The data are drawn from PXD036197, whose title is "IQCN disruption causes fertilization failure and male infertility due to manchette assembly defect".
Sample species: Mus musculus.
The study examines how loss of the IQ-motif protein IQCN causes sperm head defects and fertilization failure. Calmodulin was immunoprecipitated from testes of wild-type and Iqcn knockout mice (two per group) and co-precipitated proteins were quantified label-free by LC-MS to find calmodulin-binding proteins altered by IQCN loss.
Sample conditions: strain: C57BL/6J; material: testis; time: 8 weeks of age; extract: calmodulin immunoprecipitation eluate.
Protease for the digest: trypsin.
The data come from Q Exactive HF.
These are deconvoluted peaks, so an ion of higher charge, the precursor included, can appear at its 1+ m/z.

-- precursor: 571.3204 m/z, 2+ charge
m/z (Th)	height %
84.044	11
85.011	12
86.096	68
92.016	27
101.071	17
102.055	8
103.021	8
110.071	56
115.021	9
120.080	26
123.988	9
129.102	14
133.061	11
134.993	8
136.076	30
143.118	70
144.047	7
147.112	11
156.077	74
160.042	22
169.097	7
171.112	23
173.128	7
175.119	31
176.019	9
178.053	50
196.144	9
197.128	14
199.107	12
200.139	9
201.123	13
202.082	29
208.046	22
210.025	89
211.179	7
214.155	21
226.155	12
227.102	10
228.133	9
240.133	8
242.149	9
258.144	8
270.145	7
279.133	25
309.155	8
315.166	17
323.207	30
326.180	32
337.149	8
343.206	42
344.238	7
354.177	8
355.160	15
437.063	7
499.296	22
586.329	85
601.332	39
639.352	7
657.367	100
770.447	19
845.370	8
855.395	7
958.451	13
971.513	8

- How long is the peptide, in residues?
  Residue count: 12.

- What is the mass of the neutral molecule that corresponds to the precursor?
  Result 1140.626 Da; calc: (m/z − 1.00728) × 2.

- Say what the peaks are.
    175.119 y1 +R
  343.206 y3 +PA
  499.296 y5 +GV
  586.329 y6 +S
  657.367 y7 +A
  770.447 y8 +L
  971.513 y10 +SN
  171.112 b2 +GI
  258.144 b3 +S
  326.180 y3-NH3
  639.352 y7-H2O
  240.133 b3-H2O
  354.177 b4-H2O
  355.160 b4-NH3
  143.118 a2
  315.166 internal ISN
  86.096 imm. L/I

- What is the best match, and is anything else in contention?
  GISNLASGVPAR
Conf.: firm

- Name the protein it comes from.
  Immunoglobulin kappa chain variable 4-90 (Igkv4-90, A0A075B5L3), residues 71 to 82.

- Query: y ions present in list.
  y1, y3, y5, y6, y7, y8 and y10.

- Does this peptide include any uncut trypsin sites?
  Missed cleavages: none.